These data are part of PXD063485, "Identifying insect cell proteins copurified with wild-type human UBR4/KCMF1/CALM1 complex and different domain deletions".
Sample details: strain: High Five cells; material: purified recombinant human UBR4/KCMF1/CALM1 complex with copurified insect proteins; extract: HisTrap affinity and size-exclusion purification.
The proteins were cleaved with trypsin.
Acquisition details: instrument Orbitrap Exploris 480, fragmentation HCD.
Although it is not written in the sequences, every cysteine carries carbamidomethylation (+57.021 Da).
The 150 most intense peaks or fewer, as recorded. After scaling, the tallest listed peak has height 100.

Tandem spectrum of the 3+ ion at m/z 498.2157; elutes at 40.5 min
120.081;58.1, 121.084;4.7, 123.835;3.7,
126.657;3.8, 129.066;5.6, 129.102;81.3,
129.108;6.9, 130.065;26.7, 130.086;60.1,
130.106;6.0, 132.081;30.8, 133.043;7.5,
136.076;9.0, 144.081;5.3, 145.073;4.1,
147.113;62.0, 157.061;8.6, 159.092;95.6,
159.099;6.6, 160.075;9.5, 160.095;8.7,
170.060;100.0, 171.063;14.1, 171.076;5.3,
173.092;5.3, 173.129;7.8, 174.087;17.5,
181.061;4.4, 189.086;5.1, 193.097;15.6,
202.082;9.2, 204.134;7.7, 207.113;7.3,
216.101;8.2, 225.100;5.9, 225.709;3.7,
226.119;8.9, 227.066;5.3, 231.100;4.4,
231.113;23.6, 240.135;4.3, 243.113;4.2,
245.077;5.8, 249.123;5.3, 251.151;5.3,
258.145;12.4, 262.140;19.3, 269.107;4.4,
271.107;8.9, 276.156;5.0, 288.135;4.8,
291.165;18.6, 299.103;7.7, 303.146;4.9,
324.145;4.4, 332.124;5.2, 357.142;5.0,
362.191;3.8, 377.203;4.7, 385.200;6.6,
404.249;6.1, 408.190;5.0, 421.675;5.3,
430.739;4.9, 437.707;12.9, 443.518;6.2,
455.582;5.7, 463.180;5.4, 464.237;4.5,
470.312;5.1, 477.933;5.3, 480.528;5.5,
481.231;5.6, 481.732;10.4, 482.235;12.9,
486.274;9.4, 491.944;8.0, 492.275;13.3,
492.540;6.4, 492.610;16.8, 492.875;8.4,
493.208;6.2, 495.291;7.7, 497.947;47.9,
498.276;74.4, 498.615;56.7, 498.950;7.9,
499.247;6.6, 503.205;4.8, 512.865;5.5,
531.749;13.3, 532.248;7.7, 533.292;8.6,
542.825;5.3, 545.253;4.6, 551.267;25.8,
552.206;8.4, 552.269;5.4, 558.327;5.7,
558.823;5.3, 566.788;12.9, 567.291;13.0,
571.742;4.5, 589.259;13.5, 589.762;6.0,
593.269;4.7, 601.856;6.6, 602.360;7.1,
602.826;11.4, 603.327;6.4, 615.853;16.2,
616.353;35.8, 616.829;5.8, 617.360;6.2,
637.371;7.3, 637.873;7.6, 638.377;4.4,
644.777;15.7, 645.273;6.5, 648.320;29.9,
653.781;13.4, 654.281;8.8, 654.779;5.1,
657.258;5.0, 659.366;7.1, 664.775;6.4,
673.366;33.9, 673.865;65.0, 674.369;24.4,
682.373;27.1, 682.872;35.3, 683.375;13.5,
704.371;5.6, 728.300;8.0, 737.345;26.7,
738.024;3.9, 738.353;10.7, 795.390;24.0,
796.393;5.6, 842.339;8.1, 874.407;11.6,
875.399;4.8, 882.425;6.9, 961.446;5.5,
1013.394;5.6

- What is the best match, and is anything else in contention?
  WEDTSHWSSTEK
Estimated confidence: 99%

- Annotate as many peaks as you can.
  147.11 is y1, 276.16 is y2, 377.20 is y3, 464.24 is y4, 551.27 is y5, 737.35 is y6, 874.41 is y7, 437.71 is y7 2+, 961.45 is y8, 531.75 is y9 2+, 589.26 is y10 2+, 653.78 is y11 2+, 129.10 is y1-H2O, 130.09 is y1-NH3, 258.15 is y2-H2O, 644.78 is y11-H2O 2+, 288.14 is a2, 492.54 is precursor-NH3 3+, 159.09 is imm(W), 160.10 is imm(W) isotope, 492.88 is precursor-NH3 3+ isotope, 493.21 is precursor-NH3 3+ 2nd isotope, 532.25 is y9 2+ isotope, 552.27 is y5 isotope, 589.76 is y10 2+ isotope, 645.27 is y11-H2O 2+ isotope, 654.28 is y11 2+ isotope, 654.78 is y11 2+ 2nd isotope, 738.35 is y6 isotope